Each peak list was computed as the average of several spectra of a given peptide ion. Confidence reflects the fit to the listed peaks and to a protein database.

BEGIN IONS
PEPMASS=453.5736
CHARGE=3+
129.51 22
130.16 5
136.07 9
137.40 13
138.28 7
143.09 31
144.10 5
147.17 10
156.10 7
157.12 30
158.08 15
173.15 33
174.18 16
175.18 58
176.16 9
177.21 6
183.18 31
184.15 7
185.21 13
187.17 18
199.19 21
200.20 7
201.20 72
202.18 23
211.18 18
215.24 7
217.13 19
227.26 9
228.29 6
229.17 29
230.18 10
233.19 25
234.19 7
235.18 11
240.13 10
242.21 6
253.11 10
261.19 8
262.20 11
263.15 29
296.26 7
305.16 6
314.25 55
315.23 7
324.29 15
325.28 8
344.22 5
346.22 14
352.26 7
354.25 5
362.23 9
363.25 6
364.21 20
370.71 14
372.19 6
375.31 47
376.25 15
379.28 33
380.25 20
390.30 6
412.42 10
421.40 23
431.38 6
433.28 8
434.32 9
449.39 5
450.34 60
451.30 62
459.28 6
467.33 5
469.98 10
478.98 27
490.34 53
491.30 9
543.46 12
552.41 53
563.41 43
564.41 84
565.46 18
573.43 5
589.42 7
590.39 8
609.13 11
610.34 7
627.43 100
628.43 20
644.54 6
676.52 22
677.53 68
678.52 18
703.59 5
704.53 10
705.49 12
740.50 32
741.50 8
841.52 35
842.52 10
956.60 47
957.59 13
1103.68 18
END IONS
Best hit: AAIFDTLHDTVR
Match confidence: near certain
Molecular formula: C60H95N17O19
Matched intensity: 38%
Residues whose order the peaks leave open: T10-V11
Matched peaks:
m/z 627.43: y5+
m/z 175.18: y1+
m/z 314.25: y5++
m/z 552.41: y9++
m/z 490.34: y4+
m/z 375.31: y3+
m/z 956.60: y8+
m/z 841.52: y7+
m/z 740.50: y6+
m/z 143.09: b2+
m/z 157.12: y1-H2O+
m/z 478.98: y8++
m/z 421.40: y7++
m/z 628.43: y5+ M+1
m/z 1103.68: y9+
m/z 376.25: y3+ M+1
m/z 370.71: y6++
m/z 957.59: y8+ M+1
m/z 543.46: b10++ or y9-H2O++
m/z 609.13: y10++
m/z 842.52: y7+ M+1
m/z 412.42: y7-H2O++
m/z 469.98: y8-H2O++
m/z 491.30: y4+ M+1
m/z 741.50: y6+ M+1
m/z 644.54: y11++

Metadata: Sample source (organism): Zea mays. Which fragmentation method? HCD. Fragment m/z values are accurate only to about 0.5.